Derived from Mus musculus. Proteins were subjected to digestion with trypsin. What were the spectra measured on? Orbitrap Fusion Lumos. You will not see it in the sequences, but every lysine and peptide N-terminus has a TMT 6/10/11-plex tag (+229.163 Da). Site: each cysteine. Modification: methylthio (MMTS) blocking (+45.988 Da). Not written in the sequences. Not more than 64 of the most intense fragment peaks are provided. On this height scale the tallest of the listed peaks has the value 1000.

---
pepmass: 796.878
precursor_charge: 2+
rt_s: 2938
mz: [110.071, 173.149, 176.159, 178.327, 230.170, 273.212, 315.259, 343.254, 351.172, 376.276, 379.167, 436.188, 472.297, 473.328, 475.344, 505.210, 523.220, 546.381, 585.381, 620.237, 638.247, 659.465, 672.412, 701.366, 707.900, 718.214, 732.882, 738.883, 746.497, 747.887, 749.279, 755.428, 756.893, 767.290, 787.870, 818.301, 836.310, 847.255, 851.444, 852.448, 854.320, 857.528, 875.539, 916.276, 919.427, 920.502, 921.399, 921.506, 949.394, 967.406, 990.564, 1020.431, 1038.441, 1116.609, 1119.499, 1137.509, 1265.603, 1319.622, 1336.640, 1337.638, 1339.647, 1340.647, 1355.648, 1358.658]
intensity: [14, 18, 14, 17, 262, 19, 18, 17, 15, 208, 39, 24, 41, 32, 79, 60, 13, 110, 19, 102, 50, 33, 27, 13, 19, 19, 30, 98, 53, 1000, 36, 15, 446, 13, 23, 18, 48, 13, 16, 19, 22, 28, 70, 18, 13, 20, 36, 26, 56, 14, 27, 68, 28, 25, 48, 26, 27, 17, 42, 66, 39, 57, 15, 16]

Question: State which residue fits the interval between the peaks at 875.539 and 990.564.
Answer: The peaks are 115.025 apart, matching aspartate (D) with residue mass 115.027.

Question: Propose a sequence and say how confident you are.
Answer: CGS[Phospho]DESIAVK
Assignment confidence: very high, 99%
Other candidates: none

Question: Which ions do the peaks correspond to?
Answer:
- intact tag, 230.17
- a1, 351.17
- y1, 376.28
- b1, 379.17
- b2, 436.19
- y2, 475.34
- b3-98, 505.21
- y3, 546.38
- b4-98, 620.24
- y4, 659.47
- b4, 718.21
- y5, 746.50
- parent-98^2, 747.89
- b5-98, 749.28
- parent-18^2, 787.87
- b6-98, 836.31
- b5, 847.26
- y6-18, 857.53
- y6, 875.54
- b6-18, 916.28
- b7-98, 949.39
- y7, 990.56
- b8-98, 1020.43
- y9-98, 1116.61
- b9-98, 1119.50

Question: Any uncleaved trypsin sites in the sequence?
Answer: Missed cleavages: none.

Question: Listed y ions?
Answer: y1, y2, y3, y4, y5, y6 and y7.

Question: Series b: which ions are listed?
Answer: b1, b2, b4 and b5.